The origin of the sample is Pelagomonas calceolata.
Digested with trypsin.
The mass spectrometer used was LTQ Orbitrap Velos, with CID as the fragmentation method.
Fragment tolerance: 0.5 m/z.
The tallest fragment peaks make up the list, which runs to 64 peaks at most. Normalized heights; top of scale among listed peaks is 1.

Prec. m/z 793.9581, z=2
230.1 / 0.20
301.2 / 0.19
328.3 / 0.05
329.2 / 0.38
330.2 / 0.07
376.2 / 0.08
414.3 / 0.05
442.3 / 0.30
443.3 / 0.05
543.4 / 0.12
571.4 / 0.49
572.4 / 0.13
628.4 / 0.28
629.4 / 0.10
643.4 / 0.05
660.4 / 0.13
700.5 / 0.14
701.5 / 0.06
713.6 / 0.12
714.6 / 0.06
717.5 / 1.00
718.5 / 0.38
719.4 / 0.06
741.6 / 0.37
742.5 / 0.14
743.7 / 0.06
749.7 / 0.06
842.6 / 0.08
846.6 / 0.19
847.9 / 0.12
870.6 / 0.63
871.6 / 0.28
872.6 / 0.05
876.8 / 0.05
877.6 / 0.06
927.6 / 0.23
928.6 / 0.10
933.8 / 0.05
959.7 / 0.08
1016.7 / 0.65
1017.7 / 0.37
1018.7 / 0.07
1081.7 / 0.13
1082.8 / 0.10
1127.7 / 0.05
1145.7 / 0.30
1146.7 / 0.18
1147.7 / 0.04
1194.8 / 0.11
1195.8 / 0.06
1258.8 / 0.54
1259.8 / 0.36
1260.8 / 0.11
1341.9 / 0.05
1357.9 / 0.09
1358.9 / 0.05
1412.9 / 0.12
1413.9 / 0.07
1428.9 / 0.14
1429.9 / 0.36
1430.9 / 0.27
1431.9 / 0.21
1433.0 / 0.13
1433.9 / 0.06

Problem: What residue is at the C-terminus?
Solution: Arginine, written R.

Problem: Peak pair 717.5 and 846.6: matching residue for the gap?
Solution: Between the peaks lies a gap of 129.1, matching glutamate (E), for which the residue mass is 129.0.

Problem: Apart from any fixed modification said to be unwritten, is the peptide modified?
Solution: Yes, it bears a TMT 6/10/11-plex tag on the N-terminus.

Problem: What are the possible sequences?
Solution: [+229.1629]-VLEGLEGPGLFAR, probability 99%

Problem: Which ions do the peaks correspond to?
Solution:
* 329.2 = b1
* 414.3 = a2
* 442.3 = b2
* 443.3 = b2 M+1
* 543.4 = a3
* 571.4 = b3
* 572.4 = b3 M+1
* 628.4 = b4
* 629.4 = b4 M+1
* 643.4 = y6-17
* 660.4 = y6
* 700.5 = y7-17
* 701.5 = y7-17 M+1
* 713.6 = a5
* 717.5 = y7
* 718.5 = y7 M+1
* 741.6 = b5
* 742.5 = b5 M+1
* 842.6 = a6
* 846.6 = y8
* 870.6 = b6
* 871.6 = b6 M+1
* 927.6 = b7
* 928.6 = b7 M+1
* 959.7 = y9
* 1016.7 = y10
* 1017.7 = y10 M+1
* 1081.7 = b9
* 1082.8 = b9 M+1
* 1127.7 = y11-18
* 1145.7 = y11
* 1146.7 = y11 M+1
* 1194.8 = b10
* 1195.8 = b10 M+1
* 1258.8 = y12
* 1259.8 = y12 M+1
* 1341.9 = b11
* 1412.9 = b12
* 1413.9 = b12 M+1

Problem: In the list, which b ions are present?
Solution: b1, b2, b3, b4, b5, b6, b7, b9, b10, b11 and b12.

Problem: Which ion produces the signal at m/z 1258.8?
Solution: The peak at m/z 1258.8 belongs to y12, i.e. the last 12 residues (LEGLEGPGLFAR), charge 1+.